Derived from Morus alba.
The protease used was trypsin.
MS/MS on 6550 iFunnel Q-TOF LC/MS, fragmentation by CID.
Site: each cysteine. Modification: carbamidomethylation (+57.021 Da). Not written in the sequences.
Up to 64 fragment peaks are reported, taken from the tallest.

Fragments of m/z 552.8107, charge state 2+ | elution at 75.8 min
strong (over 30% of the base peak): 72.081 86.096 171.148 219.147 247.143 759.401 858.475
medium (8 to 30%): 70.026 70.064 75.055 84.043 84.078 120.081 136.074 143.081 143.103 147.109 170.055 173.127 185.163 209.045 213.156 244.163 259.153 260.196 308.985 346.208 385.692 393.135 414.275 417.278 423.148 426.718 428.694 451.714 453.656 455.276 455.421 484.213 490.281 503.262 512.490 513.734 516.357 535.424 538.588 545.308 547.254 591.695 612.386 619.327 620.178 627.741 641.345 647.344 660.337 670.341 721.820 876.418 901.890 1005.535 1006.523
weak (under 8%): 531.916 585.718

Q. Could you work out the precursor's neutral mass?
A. Using (m/z − 1.00728) × 2, the mass is 1103.607 Da.

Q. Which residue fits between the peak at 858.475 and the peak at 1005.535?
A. The interval measures 147.060 and matches phenylalanine (F), residue mass 147.068.

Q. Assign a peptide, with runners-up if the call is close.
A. VFVVDMPGLK, confident, 99%

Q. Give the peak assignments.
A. [(247.143, "b(2)"), (759.401, "y(7)"), (219.147, "a(2)"), (86.096, "immonium L/I"), (858.475, "y(8)"), (72.081, "immonium V"), (414.275, "y(4)"), (660.337, "y(6)"), (346.208, "b(3)"), (120.081, "immonium F"), (260.196, "y(2)"), (1005.535, "y(9)"), (70.064, "immonium P"), (545.308, "y(5)")]